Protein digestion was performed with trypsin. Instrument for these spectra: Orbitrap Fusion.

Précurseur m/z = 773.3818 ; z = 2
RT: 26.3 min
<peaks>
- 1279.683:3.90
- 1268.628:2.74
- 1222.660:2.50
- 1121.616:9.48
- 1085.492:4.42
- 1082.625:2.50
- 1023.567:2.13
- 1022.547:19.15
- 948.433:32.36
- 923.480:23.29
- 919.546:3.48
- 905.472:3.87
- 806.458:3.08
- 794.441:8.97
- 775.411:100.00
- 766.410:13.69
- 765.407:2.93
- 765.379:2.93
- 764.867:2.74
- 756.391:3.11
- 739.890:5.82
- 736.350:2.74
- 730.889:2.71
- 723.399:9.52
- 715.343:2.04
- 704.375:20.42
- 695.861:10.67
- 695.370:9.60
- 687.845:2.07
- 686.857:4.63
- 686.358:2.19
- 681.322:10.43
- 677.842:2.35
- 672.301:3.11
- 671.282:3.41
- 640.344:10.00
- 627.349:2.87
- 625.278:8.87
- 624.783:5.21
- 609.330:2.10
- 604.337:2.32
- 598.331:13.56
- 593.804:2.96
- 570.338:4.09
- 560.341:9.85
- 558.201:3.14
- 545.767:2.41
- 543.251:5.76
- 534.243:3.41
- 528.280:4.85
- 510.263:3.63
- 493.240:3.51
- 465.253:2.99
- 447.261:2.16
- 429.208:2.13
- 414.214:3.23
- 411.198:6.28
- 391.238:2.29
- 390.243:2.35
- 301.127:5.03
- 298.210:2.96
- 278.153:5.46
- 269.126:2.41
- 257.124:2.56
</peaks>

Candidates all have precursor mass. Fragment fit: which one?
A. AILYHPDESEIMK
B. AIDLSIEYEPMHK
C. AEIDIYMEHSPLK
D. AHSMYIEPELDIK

A. The b and y ion matches total 11 for A, 2 for B, 0 for C and 0 for D.

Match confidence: confident
Explained peaks:
m/z 948.433: y8
m/z 598.331: b5
m/z 681.322: y11²⁺
m/z 543.251: y9²⁺
m/z 278.153: y2
m/z 624.783: y10²⁺
m/z 1085.492: y9
m/z 570.338: a5
m/z 534.243: y9-H2O²⁺
m/z 414.214: int. LYH
m/z 558.201: int. PDESE
m/z 298.210: b3
m/z 736.350: y6
m/z 764.867: parent-NH3²⁺
m/z 1268.628: b11
m/z 391.238: y3